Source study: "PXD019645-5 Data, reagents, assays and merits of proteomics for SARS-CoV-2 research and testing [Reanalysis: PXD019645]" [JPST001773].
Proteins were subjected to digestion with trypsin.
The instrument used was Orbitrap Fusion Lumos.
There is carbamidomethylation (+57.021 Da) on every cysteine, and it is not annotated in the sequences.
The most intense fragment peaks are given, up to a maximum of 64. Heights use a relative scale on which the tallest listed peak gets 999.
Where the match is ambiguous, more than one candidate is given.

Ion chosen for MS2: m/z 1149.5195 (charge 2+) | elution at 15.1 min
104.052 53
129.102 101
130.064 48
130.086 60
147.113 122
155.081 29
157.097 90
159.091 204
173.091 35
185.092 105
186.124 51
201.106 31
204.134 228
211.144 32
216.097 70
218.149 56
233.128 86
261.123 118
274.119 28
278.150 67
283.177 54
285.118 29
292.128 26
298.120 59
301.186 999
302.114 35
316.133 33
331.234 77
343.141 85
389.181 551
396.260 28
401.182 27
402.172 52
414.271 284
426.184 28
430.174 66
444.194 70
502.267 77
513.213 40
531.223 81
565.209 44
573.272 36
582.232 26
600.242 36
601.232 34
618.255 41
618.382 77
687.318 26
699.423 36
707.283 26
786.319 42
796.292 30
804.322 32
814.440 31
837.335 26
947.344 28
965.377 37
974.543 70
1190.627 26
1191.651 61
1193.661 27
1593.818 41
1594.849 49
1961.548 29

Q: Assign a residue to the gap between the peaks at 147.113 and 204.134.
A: gap=57.021; residue=glycine (G); residue mass=57.021

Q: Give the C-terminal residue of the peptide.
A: K, that is, lysine.

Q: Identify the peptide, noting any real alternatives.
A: SPMNTSWCSFNTADWVLPGK
Posterior probability: 99%

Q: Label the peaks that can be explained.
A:
ion	m/z
y1	147.113
y2	204.134
y3	301.186
y4	414.271
y6	699.423
y7	814.440
b2	185.092
b3	316.133
b4	430.174
b5	531.223
b6	618.255
y1-H2O	129.102
y1-NH3	130.086
y2-H2O	186.124
y3-H2O	283.177
y4-H2O	396.260
b3-H2O	298.120
b5-H2O	513.213
b6-H2O	600.242
b6-NH3	601.232
b7-H2O	786.319
b8-NH3	947.344
a2	157.097
int. PG	155.081
int. TA	173.091
int. LP	211.144
int. NT	216.097
int. SW	274.119
int. DW	302.114
int. PMN	343.141
int. DWV	401.182
immonium M	104.052
immonium W	159.091

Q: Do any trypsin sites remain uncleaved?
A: None present.